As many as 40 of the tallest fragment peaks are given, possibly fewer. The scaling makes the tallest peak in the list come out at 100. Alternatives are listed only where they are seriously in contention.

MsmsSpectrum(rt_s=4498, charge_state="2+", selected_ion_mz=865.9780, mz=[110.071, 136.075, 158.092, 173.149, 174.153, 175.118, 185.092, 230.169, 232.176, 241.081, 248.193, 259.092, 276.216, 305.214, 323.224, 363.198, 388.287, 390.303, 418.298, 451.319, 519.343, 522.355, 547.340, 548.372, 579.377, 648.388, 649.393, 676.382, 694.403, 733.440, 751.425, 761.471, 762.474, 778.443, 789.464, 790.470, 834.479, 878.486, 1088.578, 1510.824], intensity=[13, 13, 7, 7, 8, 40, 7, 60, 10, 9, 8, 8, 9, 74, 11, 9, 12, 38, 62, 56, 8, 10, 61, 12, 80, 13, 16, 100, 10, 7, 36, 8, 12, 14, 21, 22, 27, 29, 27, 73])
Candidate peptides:
- (tmtpro)-LEEITM(ox)DGAK(tmtpro) (99%)
Chemical formula: C62[13C]14H129N13[15N]4O25S; Explained intensity: 59%; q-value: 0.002; Species: Mus musculus; Residues whose order the peaks leave open: T5-M6
Fragment ions: 451.319: y1, 522.355: y2, 579.377: y3, 694.403: y4, 418.298: b1, 547.340: b2, 676.382: b3, 789.464: b4, 878.486: y6-CH4SO, 1088.578: b7-CH4SO, 390.303: a1, 519.343: a2, 648.388: a3, 761.471: a4, 241.081: internal-EE-H2O, 259.092: internal-EE, 305.214: cleaved tag

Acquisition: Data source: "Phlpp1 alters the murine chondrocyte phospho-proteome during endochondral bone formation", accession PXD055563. The sample originates from Mus musculus. Experimental condition: material: chondrocytes; extract: total protein (unenriched); fraction: 10. Proteins were subjected to digestion with trypsin. Which instrument? Orbitrap Fusion Lumos.